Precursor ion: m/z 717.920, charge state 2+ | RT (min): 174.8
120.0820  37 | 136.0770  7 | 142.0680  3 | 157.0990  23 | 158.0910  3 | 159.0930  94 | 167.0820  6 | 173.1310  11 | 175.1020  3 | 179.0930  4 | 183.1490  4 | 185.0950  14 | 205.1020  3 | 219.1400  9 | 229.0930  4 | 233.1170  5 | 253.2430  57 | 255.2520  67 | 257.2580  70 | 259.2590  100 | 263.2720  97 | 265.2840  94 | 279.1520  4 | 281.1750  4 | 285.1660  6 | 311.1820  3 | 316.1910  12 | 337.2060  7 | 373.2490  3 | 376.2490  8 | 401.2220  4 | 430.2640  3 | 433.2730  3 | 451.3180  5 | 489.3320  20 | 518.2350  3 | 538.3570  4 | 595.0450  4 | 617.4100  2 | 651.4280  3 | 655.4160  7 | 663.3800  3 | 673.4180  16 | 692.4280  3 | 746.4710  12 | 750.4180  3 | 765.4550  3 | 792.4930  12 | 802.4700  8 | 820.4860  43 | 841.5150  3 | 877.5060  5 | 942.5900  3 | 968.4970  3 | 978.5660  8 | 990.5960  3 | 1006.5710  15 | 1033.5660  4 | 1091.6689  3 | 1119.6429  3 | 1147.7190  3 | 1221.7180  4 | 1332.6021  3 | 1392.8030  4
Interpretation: [+304.2071]-ALPSFWIPSL
Match confidence: secure
Other candidates: -
Mods: a TMTpro tag on the N-terminus | Elemental formula: C65[13C]7H108N12[15N]2O16 | Share of listed intensity explained: 29% | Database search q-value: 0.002 | Protein match: Nitric oxide synthase-interacting protein (Nosip, G3ILN4) | Residues: 158-167 | Protein's organism: Cricetulus griseus | Neutral mass: 1433.825 Da | Termini: one end was not made by the enzyme
Peak identities:
159.0930	immonium W
820.4860	b5
120.0820	immonium F
489.3320	b2
673.4180	b4
1006.5710	b6
316.1910	y3
792.4930	a5
802.4700	b5-H2O
376.2490	b1
978.5660	a6
655.4160	b4-H2O
1119.6429	b7
518.2350	internal PSFW

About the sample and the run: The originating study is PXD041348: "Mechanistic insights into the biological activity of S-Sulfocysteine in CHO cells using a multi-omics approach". Organism: Cricetulus griseus. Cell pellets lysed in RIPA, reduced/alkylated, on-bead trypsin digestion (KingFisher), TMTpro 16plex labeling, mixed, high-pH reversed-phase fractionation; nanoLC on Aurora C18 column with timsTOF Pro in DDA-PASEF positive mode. The sample: run type: fraction series; strain: CHO-K1 GS; material: cells; extract: tryptic peptides, high pH reversed-phase fraction; fraction: fraction 4. Digestion of the proteins employed trypsin. Instrument of acquisition: timsTOF Pro.